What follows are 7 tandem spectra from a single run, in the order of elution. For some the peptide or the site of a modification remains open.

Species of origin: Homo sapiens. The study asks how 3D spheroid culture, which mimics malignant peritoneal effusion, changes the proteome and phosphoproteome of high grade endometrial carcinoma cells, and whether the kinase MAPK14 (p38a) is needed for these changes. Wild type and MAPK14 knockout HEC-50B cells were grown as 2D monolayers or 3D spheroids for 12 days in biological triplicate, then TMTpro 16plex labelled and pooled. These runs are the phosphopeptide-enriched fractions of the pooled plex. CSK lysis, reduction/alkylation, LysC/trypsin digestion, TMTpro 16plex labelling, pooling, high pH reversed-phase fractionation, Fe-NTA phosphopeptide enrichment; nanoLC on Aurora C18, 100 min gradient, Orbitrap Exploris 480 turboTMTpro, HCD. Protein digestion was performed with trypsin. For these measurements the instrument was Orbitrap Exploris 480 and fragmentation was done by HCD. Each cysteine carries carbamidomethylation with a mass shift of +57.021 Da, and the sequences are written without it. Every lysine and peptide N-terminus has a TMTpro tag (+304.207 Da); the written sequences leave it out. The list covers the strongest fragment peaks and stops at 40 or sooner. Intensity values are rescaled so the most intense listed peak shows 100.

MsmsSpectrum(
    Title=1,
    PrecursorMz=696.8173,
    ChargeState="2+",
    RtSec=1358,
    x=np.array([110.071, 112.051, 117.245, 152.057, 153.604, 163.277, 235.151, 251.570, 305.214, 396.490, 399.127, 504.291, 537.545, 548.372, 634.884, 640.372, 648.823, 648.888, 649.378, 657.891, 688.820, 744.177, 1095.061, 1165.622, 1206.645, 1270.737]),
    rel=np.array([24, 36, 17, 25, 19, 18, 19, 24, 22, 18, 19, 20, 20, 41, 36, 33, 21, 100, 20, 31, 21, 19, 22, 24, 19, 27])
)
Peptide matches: no reliable match

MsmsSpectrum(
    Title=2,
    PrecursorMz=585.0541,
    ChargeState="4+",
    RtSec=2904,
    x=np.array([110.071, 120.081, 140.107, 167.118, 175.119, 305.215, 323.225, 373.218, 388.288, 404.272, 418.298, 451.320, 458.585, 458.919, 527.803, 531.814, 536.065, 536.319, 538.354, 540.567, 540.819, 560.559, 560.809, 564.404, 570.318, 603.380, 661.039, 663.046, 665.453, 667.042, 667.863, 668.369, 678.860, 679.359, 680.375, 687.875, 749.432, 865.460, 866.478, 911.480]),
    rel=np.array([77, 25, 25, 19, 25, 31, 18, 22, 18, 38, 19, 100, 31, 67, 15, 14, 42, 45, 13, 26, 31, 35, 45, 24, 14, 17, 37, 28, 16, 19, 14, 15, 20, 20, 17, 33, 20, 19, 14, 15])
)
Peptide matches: none found

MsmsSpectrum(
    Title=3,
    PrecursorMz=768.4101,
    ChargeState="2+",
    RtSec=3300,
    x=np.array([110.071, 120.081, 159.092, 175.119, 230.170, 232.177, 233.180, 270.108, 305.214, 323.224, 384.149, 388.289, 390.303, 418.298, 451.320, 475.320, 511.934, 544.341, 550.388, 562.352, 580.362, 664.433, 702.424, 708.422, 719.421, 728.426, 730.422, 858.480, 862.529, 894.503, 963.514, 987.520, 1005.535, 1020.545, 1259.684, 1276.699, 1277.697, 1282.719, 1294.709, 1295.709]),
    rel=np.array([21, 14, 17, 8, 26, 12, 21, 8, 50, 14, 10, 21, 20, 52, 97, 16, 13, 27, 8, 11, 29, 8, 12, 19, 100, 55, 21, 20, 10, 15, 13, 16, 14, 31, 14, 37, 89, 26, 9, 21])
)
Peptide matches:
  LGS[Phospho]WQEK: 95%
Precursor mass error: +0.9 ppm
Intensity explained: 54%
Protein match: Rho GTPase-activating protein 27 (ARHGAP27, Q6ZUM4)
Fragment ions: imm. W (159.092) | whole tag (305.214) | a1 (390.303) | b1 (418.298) | y1 (451.320) | b2 (475.320) | b3-H3PO4 (544.341) | y2-H2O (562.352) | y2 (580.362) | y3 (708.422) | parent-H3PO4(2+) (719.421) | b4-H3PO4 (730.422) | b5-H3PO4 (858.480) | y4 (894.503) | y5-H3PO4 (963.514) | b6-H3PO4 (987.520) | y6-H3PO4 (1020.545)

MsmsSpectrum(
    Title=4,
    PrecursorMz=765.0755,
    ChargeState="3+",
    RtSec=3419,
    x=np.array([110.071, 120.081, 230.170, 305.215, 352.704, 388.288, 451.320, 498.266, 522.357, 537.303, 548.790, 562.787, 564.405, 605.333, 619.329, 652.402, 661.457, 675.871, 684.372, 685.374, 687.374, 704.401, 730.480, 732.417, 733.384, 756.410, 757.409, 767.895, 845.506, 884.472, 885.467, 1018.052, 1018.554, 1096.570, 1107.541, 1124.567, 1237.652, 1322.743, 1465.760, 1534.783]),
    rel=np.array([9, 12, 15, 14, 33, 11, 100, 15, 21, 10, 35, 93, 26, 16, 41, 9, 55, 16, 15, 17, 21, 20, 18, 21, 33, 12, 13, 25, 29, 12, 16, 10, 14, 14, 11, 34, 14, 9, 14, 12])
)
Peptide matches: unassigned

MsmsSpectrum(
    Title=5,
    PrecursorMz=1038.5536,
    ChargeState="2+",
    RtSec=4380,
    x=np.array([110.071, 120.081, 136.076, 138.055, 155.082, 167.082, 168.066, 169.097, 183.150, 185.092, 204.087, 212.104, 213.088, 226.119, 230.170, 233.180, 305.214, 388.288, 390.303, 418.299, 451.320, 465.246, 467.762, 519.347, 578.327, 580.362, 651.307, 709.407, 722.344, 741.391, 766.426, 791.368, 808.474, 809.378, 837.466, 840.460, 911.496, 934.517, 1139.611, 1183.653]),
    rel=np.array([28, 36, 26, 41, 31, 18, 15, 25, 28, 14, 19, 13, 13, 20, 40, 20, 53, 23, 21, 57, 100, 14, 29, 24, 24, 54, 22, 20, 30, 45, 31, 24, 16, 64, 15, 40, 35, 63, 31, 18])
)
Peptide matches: no confident match

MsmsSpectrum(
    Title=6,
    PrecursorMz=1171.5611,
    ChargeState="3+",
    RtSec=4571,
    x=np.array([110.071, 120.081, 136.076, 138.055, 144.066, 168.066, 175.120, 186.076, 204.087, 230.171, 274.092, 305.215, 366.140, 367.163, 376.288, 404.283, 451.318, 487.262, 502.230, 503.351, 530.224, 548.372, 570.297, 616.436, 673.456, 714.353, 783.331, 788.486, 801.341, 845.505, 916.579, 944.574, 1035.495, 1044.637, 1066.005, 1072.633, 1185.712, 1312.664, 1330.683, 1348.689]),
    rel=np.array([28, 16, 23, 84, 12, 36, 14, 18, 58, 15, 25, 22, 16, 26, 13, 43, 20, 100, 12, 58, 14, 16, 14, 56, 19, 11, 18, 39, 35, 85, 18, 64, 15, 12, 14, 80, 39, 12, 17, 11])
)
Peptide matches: none found

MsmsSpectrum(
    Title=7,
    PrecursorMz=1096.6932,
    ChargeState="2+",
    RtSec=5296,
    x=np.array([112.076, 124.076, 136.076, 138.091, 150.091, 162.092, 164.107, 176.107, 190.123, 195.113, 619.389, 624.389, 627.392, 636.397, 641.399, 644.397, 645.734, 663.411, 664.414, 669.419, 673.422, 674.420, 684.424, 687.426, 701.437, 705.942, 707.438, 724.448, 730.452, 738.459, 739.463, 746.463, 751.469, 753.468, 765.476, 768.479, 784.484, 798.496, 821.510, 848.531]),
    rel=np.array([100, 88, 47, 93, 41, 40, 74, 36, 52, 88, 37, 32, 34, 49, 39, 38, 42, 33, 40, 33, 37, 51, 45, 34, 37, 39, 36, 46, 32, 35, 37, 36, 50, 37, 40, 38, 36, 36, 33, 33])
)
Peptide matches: none found